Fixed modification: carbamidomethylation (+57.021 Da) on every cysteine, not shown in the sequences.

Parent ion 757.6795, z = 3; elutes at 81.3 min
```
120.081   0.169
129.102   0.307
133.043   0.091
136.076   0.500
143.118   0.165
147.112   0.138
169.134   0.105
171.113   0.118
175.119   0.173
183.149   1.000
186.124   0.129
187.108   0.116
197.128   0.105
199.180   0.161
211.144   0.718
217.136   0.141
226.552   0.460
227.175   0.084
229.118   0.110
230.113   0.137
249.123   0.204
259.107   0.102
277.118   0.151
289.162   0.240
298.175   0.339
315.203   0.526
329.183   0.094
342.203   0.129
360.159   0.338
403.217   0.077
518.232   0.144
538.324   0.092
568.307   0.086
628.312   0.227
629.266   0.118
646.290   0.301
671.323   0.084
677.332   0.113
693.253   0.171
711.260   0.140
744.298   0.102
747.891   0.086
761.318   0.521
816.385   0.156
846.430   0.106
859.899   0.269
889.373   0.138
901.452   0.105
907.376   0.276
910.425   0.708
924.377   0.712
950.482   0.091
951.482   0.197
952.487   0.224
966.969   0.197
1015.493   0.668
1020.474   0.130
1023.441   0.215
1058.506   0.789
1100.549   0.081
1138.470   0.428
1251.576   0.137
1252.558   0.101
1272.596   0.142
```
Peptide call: EFEGM[+15.9949]TPVLIDVYDQNDNR [very high]
PTMs: oxidation on M5
Molecular formula: C97H147N25O36S
Theoretical neutral mass: 2270.0161 Da
Precursor mass error: +0.2 ppm
Bond coverage: 12 of 18
Source protein: Uncharacterized protein (Ferpe_1343, H9UD27)
Protein positions: 479-497
Taxon: Fervidobacterium pennivorans
Neutral mass: 2270.017 Da
Residues the ladder does not order: E1-F2, E3-T6, P7-V8, N16-D17
Marked peaks: y1 = 175.12, y2 = 289.16, y4 = 518.23, y5 = 646.29, y6 = 761.32, y7 = 924.38, y8 = 1023.44, y9 = 1138.47, y10 = 1251.58, b2 = 277.12, b6 = 711.26, b8 = 907.38, b9 = 1020.47, y5-NH3 = 629.27, y6-NH3 = 744.30, b2-H2O = 259.11, b6-H2O = 693.25, b8-H2O = 889.37, a2 = 249.12, int. TPV = 298.18, int. LID = 342.20, int. PVLID = 538.32, Imm-F = 120.08, Imm-Y = 136.08

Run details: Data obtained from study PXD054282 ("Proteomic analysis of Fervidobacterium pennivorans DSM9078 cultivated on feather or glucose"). In terms of species, the sample is from Fervidobacterium pennivorans DSM 9078. Conditions of this sample: strain: DSM 9078; genome: CP003260. Digested with trypsin. Note that the instrument was Orbitrap Exploris 480.